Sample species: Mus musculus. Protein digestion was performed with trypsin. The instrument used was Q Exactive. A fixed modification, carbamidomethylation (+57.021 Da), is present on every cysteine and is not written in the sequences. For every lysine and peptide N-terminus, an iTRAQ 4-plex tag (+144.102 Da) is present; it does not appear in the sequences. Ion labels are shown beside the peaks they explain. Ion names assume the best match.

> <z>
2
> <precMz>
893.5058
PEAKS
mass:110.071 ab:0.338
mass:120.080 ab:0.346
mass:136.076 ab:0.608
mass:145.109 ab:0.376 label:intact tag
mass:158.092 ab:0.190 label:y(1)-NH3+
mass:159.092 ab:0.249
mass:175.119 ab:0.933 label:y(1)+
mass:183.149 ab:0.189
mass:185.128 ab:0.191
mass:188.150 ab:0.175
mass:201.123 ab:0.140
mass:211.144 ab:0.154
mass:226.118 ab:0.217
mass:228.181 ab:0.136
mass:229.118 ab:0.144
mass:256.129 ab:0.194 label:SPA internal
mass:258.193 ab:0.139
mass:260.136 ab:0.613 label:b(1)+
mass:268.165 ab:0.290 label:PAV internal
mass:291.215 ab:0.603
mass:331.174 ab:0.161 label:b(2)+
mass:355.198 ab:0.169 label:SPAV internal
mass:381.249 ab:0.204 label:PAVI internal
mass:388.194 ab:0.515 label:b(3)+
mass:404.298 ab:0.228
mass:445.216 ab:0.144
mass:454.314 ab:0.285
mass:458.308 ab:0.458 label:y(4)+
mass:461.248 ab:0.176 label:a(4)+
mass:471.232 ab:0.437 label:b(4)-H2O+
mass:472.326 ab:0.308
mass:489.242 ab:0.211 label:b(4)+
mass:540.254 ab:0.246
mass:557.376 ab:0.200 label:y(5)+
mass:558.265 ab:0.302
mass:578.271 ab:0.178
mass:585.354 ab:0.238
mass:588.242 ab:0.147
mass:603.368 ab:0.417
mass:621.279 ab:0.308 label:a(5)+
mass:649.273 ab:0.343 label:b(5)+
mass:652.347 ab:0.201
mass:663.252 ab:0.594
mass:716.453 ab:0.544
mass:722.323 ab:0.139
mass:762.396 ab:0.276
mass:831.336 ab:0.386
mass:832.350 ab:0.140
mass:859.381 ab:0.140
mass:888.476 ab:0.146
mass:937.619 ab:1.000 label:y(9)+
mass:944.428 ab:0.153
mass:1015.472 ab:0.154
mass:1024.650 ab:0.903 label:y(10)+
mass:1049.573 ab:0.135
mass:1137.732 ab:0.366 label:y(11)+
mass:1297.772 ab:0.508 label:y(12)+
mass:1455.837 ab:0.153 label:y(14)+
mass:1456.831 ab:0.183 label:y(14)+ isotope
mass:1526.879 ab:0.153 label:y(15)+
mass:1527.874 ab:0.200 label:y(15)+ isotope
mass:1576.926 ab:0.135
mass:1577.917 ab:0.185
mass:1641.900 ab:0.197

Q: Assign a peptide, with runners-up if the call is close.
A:
1. N(deam)AGTCLSPAVIVGLLR, probability 99%

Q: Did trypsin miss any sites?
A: It has none.